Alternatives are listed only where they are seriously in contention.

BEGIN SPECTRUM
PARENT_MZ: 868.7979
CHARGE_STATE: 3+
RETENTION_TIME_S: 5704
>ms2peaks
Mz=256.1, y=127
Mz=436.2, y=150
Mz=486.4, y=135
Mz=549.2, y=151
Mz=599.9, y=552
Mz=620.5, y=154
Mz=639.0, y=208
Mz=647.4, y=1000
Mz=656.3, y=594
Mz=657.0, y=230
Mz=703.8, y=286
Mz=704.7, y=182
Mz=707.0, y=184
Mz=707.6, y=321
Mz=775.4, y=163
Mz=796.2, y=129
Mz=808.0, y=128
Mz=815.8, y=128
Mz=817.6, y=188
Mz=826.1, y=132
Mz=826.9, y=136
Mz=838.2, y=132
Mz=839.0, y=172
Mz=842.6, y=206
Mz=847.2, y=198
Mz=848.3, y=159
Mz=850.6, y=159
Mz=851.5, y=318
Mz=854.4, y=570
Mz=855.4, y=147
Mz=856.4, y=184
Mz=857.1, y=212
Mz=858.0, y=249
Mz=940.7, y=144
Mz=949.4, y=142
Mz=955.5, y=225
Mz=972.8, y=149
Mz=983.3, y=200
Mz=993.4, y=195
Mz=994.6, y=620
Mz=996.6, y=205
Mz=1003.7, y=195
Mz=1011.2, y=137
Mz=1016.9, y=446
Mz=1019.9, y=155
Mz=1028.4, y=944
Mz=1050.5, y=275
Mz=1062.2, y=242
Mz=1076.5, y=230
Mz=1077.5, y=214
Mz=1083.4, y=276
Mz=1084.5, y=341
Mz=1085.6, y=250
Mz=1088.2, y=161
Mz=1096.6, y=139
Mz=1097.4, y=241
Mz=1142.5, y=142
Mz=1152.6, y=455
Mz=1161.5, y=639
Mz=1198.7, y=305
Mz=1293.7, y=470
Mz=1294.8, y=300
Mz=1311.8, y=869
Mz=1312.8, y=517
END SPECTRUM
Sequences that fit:
1) [Carbamidomethyl]-LLEGEESRINLPIQTFSALNFR: 0.50
2) LLE[Carbamidomethyl]GEESRINLPIQTFSALNFR: 0.05
3) none of these: 0.45
Positional isomers that this scan does not fully resolve.
Ions assigned, assuming the first: a2 (256.1), y3 (436.2), b8²⁺ (486.4), y4 (549.2), b10²⁺ (599.9), y5 (620.5), y11²⁺ (647.4), b11²⁺ (656.3), y12²⁺ (703.8), y6 (707.6), y14²⁺ (817.6), y7 (854.4), y7 isotope (855.4), b16²⁺ (949.4), y8 (955.5), b17²⁺ (993.4), y17²⁺ (1003.7), b18²⁺ (1028.4), y9 (1083.4), b9 (1084.5), b9 isotope (1085.6), y19²⁺ (1096.6), b20²⁺ (1142.5), y20²⁺ (1161.5), b10 (1198.7), y11 (1293.7), y11 isotope (1294.8), b11 (1311.8), b11 isotope (1312.8)

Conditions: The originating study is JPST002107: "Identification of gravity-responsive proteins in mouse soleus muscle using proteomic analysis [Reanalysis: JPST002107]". Organism: Mus musculus. The sample: strain: C57BL/6J; material: soleus muscle; treatment: hypergravity. enzyme=trypsin. Acquired on LTQ Orbitrap Elite. Fragment tolerance: 0.5 m/z.